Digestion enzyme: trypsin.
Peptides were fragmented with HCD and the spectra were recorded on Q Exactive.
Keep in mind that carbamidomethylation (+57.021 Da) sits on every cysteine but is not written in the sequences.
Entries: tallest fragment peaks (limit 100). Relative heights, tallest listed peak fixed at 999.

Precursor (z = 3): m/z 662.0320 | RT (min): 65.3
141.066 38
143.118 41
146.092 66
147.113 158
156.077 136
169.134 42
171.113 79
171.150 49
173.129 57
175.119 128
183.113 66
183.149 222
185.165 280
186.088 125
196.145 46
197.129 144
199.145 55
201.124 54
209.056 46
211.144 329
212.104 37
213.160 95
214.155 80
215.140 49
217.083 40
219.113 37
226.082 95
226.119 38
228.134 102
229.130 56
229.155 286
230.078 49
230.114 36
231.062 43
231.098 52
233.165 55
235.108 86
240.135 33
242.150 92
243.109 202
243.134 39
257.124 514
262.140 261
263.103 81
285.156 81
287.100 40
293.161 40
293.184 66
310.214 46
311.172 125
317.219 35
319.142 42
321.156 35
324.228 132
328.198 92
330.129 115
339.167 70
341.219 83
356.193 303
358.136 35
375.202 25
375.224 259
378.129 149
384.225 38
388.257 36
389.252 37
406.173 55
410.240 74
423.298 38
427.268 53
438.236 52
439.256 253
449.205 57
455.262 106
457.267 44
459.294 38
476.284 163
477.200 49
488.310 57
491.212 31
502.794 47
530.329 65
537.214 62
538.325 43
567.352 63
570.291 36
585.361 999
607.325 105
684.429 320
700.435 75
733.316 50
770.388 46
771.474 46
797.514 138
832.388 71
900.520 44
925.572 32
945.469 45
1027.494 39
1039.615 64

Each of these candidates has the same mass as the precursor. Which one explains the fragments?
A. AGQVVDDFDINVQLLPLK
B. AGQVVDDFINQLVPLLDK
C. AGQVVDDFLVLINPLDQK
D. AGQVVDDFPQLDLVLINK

B, AGQVVDDFINQLVPLLDK.

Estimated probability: 99%
Interpreted peaks: y5 585.361, b3 257.124, y6 684.429, b4 356.193, y2 262.140, y3 375.224, internal-PLLD 439.256, y1 147.113, internal-DDF 378.129, y7 797.514, internal-PLL 324.228, internal-VDD 330.129, b5 455.262, a4 328.198, internal-QLV 341.219, internal-GQV 285.156, b8 832.388, b4-NH3 339.167, y5^2+ 293.184, y9 1039.615, y5-H2O 567.352, y4 488.310, a3 229.130, a5 427.268, b5-NH3 438.236, internal-VDDF 477.200, internal-LVP 310.214, b9 945.469, internal-LVPL 423.298, internal-GQVV 384.225, b6 570.291, y8 925.572, internal-DDFI 491.212, internal-FIN 375.202